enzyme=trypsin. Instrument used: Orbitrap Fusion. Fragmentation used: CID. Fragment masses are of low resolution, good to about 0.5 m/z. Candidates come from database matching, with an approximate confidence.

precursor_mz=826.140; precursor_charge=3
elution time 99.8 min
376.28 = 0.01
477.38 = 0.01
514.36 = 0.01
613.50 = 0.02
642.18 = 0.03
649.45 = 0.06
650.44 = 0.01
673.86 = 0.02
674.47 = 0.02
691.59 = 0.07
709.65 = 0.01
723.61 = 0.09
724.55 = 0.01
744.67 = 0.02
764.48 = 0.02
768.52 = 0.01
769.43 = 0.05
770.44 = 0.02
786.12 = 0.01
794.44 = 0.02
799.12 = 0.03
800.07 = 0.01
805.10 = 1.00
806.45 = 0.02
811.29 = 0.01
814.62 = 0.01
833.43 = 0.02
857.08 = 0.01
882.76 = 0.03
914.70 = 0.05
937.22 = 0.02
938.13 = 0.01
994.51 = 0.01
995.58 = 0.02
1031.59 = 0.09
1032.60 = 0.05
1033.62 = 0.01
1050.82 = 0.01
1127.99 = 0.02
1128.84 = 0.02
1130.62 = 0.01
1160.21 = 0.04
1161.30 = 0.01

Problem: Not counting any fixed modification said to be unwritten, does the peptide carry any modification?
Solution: Yes, it carries a TMT 6/10/11-plex tag on the N-terminus, oxidation on M1, a TMT 6/10/11-plex tag on K9 and a TMT 6/10/11-plex tag on K18.

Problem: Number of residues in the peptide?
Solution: 18 residues in total.

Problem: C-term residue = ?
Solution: Lysine, symbol K.

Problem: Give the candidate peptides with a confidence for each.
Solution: (tmt)-M(ox)QVGGDGVK(tmt)VPGIDATTK(tmt) (99%)

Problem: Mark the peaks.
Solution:
649.45 → y4+
650.44 → y4+ iso1
673.86 → b9++
723.61 → b10++
794.44 → y11++
914.70 → b14++
1031.59 → y8+
1032.60 → y8+ iso1

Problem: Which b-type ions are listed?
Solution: b9, b10 and b14.

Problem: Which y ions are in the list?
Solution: y4, y8 and y11.

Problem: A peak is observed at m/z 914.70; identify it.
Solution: The ion observed at m/z 914.70 is b14++. It represents the first 14 residues (MQVGGDGVKVPGID), charge 2+.

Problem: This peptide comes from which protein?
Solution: Neuroblast differentiation-associated protein AHNAK (AHNAK, Q09666), residues 5338 to 5355.